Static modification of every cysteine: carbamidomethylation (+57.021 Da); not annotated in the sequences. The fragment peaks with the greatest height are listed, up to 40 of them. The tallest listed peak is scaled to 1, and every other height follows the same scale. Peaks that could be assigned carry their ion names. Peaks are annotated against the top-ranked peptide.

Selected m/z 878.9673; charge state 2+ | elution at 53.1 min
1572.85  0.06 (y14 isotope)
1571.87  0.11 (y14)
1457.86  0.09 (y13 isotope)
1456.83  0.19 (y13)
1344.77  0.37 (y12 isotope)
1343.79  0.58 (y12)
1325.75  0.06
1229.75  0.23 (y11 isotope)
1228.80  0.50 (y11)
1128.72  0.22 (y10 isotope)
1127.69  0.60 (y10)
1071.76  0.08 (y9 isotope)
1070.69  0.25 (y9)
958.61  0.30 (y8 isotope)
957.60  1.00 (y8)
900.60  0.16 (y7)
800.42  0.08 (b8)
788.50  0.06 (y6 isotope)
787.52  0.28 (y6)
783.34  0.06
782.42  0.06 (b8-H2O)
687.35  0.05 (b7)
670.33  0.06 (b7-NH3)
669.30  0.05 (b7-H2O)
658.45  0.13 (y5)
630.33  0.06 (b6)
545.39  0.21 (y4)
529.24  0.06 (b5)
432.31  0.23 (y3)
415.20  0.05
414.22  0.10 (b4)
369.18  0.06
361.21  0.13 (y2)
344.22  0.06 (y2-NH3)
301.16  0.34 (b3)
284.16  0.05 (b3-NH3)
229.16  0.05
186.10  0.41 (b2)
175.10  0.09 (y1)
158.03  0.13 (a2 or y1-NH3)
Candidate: NADLDTGLGLEILAWR, 99%
Calculated mass: 1755.9155 Da | Share of listed intensity explained: 96% | Bond coverage: 14 of 15 | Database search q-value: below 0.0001 | Neutral mass: 1755.920 Da | Order not fixed by the main ion series: N1-A2

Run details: The sample material stems from Nitrosopumilus maritimus SCM1. Sample details: strain: SCM1; material: whole cells; medium: trace metal clean medium with 1 mM ammonia. Digestion protease: trypsin. The mass spectrometer used for acquisition was Orbitrap Fusion. Fragment tolerance: 0.5 m/z.